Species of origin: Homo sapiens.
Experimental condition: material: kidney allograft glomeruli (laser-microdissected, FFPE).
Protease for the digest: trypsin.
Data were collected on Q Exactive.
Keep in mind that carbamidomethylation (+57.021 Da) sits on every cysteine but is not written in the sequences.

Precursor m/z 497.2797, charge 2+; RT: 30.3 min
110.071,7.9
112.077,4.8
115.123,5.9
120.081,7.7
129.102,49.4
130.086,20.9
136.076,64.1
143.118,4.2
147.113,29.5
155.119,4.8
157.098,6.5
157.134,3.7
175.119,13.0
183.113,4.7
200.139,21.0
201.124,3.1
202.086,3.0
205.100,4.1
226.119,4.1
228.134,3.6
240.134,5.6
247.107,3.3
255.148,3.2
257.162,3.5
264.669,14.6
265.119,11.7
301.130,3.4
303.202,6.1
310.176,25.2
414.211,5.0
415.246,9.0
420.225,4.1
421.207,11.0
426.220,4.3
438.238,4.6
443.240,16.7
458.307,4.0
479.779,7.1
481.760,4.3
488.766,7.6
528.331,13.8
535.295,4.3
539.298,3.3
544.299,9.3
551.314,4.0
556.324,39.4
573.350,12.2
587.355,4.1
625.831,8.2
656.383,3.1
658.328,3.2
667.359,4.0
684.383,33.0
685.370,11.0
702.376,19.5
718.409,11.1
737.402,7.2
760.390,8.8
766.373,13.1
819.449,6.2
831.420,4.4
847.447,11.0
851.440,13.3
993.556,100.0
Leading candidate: K[Methyl]NWIQYK
Estimated confidence: 90%
Modifications: methylation on K1 | Calculated monoisotopic mass: 992.5444 Da | Precursor error: +0.5 ppm | Intensity explained: 66% | Bond coverage: 6 of 6 | Protein match: Fibrinogen gamma chain (FGG, P02679) | Residues: 232-238 | Organism: Homo sapiens | Order not fixed by the main ion series: none
Peak annotations:
mz,ion
115.123,a_1
129.102,y_1-18
130.086,y_1-17
136.076,Imm-Y
147.113,y_1
240.134,b_2-17
257.162,b_2
301.130,int(NW)
310.176,y_2
414.211,int(NWI)
415.246,a_3
420.225,y_3-18
421.207,y_3-17
426.220,y_6^2+
438.238,y_3
443.240,b_3
488.766,p-17^2+
528.331,a_4
539.298,b_4-17
551.314,y_4
556.324,b_4
667.359,b_5-17
684.383,b_5
737.402,y_5
819.449,a_6
847.447,b_6
851.440,y_6
993.556,p